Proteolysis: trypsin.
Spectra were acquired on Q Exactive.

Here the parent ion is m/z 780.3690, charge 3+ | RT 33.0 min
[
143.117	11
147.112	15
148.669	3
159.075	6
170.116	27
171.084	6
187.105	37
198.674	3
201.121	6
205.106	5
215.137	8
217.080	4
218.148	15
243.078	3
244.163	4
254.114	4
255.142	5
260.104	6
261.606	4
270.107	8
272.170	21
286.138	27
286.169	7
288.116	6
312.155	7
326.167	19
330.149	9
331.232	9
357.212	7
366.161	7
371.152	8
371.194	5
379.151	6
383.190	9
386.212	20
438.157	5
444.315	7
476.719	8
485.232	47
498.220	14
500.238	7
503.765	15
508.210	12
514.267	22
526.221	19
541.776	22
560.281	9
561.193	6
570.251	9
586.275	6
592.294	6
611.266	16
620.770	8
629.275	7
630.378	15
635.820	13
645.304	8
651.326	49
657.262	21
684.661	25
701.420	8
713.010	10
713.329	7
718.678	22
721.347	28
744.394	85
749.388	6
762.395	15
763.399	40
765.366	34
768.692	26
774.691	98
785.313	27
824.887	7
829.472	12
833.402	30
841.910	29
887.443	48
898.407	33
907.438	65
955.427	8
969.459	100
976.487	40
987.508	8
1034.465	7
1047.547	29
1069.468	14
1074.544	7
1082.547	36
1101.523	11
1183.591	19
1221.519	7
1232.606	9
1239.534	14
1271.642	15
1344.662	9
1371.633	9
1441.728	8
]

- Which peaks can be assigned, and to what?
  272.170 [y2+ +PR], 386.212 [y3+ +N], 514.267 [y4+ +Q], 651.326 [y5+ +H], 326.167 [y5++], 765.366 [y6+ +N], 383.190 [y6++], 969.459 [y8+ +GF], 485.232 [y8++], 1082.547 [y9+ +L], 541.776 [y9++], 1183.591 [y10+ +T], 592.294 [y10++], 635.820 [y11++ +S], 721.347 [y13++ +GN], 841.910 [y15++ +QI], 907.438 [y16++ +M], 684.661 [y18+++ +TH], 288.116 [b3+ +DAT], 526.221 [b5+ +TH], 657.262 [b6+ +M], 785.313 [b7+ +Q], 898.407 [b8+ +I], 955.427 [b9+ +G], 1069.468 [b10+ +N], 629.275 [b12++ +ST], 1034.465 [b19++], 255.142 [y2-NH3+], 476.719 [y8-NH3++], 833.402 [y15-NH3++], 270.107 [b3-H2O+], 371.152 [b4-H2O+], 508.210 [b5-H2O+], 1239.534 [b12-H2O+], 620.770 [b12-NH3++], 159.075 [a2+], 774.691 [prec-NH3+++], 215.137 [internal TL], 260.104 [internal MQ]

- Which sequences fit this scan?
  DATTHMQIGNSTLGFNHQNPR, probability 99%